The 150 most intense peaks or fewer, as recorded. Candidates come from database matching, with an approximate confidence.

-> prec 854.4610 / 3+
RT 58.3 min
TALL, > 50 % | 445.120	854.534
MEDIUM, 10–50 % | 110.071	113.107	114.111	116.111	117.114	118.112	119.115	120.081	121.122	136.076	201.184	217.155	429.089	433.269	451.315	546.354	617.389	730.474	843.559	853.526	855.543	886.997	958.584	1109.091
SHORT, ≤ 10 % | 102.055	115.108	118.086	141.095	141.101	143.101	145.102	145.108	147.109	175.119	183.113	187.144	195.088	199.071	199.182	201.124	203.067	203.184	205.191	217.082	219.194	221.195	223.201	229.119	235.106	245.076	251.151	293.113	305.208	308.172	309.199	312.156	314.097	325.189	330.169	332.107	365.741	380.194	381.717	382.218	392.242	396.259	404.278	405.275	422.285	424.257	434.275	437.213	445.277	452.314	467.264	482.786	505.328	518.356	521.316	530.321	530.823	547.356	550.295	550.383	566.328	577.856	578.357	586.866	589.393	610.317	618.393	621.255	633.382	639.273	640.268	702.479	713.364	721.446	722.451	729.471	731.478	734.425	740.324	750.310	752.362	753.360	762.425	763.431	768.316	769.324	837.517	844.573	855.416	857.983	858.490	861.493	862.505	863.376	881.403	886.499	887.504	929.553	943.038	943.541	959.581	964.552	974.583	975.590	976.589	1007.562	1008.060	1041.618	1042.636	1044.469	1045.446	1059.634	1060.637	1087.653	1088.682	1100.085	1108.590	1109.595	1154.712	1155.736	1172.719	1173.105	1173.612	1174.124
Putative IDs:
1. [iTRAQ8plex]-QLAILDTLYEIHGLESDEVV - near certain, 99%
Mods: an iTRAQ 8-plex tag on the N-terminus
Theoretical neutral mass: 2560.3579 Da
Error: +1.3 ppm
Intensity explained: 45%
Bond coverage: 14 of 19
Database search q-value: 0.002
Observed mass: 2560.361 Da
Peak labels:
102.055,imm. E
110.071,imm. H
113.107,reporter ion
114.111,reporter ion
115.108,reporter ion
116.111,reporter ion
117.114,reporter ion
118.112,reporter ion
119.115,reporter ion
121.122,reporter ion
136.076,imm. Y
217.155,y2
305.208,tag ion
308.172,IHG internal
312.156,LDT-H2O internal
314.097,ESD-H2O internal
330.169,LDT internal
332.107,ESD internal
380.194,EIH internal
405.275,a1
433.269,b1
434.275,b1 isotope
437.213,EIHG internal
518.356,a2
546.354,b2
547.356,b2 isotope
589.393,a3
617.389,b3
618.393,b3 isotope
702.479,a4
730.474,b4
731.478,b4 isotope
843.559,b5
844.573,b5 isotope
857.983,b12 2+
886.499,b13 2+
886.997,b13 2+ isotope
887.504,b13 2+ 2nd isotope
943.038,b14 2+
943.541,b14 2+ isotope
958.584,b6
959.581,b6 isotope
1007.562,b15 2+
1008.060,b15 2+ isotope
1041.618,b7-H2O
1042.636,b7-H2O isotope
1059.634,b7
1060.637,b7 isotope
1100.085,b17-NH3 2+
1108.590,b17 2+
1109.091,b17 2+ isotope
1109.595,b17 2+ 2nd isotope
1154.712,b8-H2O
1172.719,b8
1173.105,b18 2+
1173.612,b18 2+ isotope
1174.124,b18 2+ 2nd isotope

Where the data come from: The sample was prepared from Rattus rattus. Conditions of this sample: material: INS-1E insulinoma cells; strain: INS-1E. The proteins underwent trypsin digestion. Instrument and fragmentation method: LTQ Orbitrap Velos, HCD.